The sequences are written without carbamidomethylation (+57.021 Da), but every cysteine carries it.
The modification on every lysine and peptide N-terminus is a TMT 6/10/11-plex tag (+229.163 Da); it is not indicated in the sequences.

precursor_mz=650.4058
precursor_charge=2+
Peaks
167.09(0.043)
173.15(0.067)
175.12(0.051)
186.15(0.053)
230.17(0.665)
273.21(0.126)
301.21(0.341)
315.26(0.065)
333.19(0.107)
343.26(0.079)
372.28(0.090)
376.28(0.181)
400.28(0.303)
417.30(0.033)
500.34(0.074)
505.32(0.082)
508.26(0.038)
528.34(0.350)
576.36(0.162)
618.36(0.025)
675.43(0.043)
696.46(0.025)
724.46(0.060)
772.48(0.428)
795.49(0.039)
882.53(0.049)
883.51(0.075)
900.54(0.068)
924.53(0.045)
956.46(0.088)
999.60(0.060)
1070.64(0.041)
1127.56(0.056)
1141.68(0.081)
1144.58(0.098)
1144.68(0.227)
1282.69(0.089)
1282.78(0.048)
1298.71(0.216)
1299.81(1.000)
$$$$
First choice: AVQPVAEK, probability 99%
Elemental formula: C53[13C]8H104N12[15N]2O16; Monoisotopic mass: 1298.7964 Da; Precursor mass error: +0.5 ppm; Cleavages seen: 7 of 7; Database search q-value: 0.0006; Neutral mass: 1298.797 Da; Peptide ends: one end was not made by the enzyme
Fragment annotation: [(1299.81, "parent"), (230.17, "tag ion"), (772.48, "y5"), (528.34, "b3"), (301.21, "b1"), (400.28, "b2"), (376.28, "y1"), (576.36, "y3"), (273.21, "a1"), (372.28, "a2"), (505.32, "y2"), (883.51, "y6-17"), (500.34, "a3"), (900.54, "y6"), (724.46, "b5"), (999.60, "y7"), (882.53, "y6-18"), (924.53, "b7"), (675.43, "y4"), (795.49, "b6"), (696.46, "a5")]

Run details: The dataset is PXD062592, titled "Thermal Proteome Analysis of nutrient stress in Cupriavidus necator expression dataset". Origin (species): Cupriavidus necator H16. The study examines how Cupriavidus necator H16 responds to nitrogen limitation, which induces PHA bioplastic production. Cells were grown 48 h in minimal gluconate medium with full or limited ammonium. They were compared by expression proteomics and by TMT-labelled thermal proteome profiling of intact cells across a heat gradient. Sample details: strain: H16; material: cells. For digestion, trypsin was used. Instrument used: Q Exactive. These are deconvoluted peaks, so an ion of higher charge, the precursor included, can appear at its 1+ m/z.